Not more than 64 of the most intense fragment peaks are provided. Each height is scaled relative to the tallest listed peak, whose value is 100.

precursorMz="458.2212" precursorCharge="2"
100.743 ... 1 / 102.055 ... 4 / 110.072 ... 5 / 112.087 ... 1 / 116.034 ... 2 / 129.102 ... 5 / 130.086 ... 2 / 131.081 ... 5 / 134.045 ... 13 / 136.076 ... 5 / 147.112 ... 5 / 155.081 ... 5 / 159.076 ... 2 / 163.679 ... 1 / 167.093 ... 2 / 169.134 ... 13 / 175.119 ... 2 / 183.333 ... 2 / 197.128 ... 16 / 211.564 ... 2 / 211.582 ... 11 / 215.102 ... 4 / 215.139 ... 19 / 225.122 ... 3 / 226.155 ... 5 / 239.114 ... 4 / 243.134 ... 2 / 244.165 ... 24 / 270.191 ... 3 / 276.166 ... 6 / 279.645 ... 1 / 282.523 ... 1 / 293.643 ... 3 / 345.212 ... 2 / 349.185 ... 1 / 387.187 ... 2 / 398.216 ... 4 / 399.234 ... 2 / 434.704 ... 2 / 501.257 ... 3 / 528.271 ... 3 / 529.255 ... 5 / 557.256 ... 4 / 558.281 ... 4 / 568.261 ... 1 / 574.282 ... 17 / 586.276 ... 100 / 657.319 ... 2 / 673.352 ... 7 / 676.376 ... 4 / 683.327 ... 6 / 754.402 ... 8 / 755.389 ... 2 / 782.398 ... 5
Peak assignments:
ion	m/z
immonium R-NH3	112.09
y1-H2O	116.03
y1	134.05
y2-H2O	215.10
b6++	293.64
y4	387.19
b4	398.22
a5	501.26
b5	529.26
a6	558.28
b6-H2O	568.26
b6	586.28
b7	683.33
a8	754.40
b8	782.40
Match: RPGSMGPVD
Estimated confidence: 98%
Matched intensity: 44%
Bonds covered: 5 of 8
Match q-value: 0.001
Protein match: Large ribosomal subunit protein uL3 (rplC, P42920)
Position in protein: 142-150
Observed mass: 914.428 Da
Specificity: one end was not made by the enzyme

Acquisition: Source organism: Bacillus subtilis subsp. subtilis str. 168. Conditions of this sample: strain: 168. The enzyme used for digestion was trypsin. Instrument used: Q Exactive.